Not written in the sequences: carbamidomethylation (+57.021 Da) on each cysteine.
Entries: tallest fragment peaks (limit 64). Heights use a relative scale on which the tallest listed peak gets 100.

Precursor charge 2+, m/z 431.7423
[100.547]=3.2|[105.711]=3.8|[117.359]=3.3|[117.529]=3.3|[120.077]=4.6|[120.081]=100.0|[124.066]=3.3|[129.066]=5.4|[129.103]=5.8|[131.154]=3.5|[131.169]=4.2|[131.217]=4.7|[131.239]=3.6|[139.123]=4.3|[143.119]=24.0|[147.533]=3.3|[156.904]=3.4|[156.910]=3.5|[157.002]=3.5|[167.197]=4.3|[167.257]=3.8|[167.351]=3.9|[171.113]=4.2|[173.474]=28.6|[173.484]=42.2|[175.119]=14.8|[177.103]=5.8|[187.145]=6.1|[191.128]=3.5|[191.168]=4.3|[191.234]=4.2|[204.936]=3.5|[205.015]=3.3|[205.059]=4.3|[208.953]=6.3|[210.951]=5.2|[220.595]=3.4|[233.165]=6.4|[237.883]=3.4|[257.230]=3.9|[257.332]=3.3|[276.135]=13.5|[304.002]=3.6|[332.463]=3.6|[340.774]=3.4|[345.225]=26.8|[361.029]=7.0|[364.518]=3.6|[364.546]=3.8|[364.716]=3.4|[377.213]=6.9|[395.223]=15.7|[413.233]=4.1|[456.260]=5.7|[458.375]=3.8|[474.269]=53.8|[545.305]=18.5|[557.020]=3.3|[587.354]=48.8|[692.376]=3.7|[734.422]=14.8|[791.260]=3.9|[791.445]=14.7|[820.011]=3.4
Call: AGFLEGLR
Probability: 99%
PTMs: none
Monoisotopic mass: 861.4709 Da
Matched intensity: 52%
Bond coverage: 6 of 7
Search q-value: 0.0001
Protein: Glutamate-1-semialdehyde 2,1-aminomutase (hemL, Q725I1)
Residues: 218-225
Fragment matches: 120.081 (imm. F), 129.066 (b2), 143.119 (internal GL-CO), 171.113 (internal GL), 175.119 (y1), 276.135 (b3), 345.225 (y3), 456.260 (y4-H2O), 474.269 (y4), 587.354 (y5), 734.422 (y6), 791.445 (y7)

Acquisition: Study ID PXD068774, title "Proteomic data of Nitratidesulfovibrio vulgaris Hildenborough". This sample is of Nitratidesulfovibrio vulgaris str. Hildenborough origin. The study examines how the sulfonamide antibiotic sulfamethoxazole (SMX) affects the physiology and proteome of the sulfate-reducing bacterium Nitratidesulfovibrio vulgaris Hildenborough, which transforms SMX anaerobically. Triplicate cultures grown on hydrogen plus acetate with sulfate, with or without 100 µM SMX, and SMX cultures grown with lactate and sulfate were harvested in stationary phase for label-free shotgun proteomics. Sample details: strain: Hildenborough DSM 644; material: whole cell pellet; treatment: no sulfamethoxazole; dose: 0 µM; medium: hydrogen, acetate, sulfate; time: day 31, late stationary phase; extract: tryptic digest of crude extract. The peptides result from digestion with trypsin. Fragmentation: HCD; instrument: Orbitrap Fusion.